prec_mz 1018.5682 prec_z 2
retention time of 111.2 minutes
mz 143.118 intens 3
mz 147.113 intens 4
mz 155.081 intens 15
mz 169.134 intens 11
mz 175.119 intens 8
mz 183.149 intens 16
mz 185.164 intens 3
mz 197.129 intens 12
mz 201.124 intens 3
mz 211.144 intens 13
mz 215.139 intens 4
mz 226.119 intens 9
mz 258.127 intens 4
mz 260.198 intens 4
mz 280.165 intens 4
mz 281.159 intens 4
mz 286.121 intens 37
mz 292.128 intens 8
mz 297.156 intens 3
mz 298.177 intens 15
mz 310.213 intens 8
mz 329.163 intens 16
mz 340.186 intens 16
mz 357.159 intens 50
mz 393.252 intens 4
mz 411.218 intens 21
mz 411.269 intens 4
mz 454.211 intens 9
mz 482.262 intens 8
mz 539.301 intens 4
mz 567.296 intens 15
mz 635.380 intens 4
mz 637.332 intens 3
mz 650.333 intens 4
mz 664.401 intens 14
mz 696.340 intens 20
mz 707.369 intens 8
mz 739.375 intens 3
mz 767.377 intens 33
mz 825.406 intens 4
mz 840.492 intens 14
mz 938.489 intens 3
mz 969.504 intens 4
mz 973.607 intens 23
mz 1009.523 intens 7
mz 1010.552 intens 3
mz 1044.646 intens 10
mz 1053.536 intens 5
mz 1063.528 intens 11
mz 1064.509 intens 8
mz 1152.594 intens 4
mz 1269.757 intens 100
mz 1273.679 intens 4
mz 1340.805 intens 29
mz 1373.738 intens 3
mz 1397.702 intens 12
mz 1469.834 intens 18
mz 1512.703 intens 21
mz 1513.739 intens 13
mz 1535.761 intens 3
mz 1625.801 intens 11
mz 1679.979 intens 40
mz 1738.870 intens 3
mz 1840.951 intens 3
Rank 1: PGMAPIEAPQAPIVYQLLK (prob. 99%)
PTMs: none
Molecular formula: C95H154N22O25S
Calculated mass: 2035.1176 Da
Intensity explained: 70%
Cleavages seen: 12 of 18
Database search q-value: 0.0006
Order not shown by the fragments: P1-G2, P9-Q10, P12-V14, Y15-L17
Matched peaks:
147.113,y1
155.081,b2
183.149,int PI-CO
211.144,int PI
226.119,int PQ
258.127,a3
260.198,y2
286.121,b3
292.128,int YQ
297.156,int APQ
310.213,int PIV
329.163,a4
340.186,int PIE
357.159,b4
454.211,b5
539.301,a6
567.296,b6
635.380,y11++
664.401,y5
696.340,b7
767.377,b8
840.492,y15++
973.607,y8
1044.646,y9
1063.528,b11
1269.757,y11
1340.805,y12
1469.834,y13
1679.979,y15

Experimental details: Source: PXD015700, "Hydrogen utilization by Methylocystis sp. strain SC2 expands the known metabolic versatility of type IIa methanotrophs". The sample was obtained from Methylocystis hydrogenophila. Conditions of this sample: strain: SC2; material: cells. Proteins were cut into peptides with trypsin. Data acquired on Q Exactive.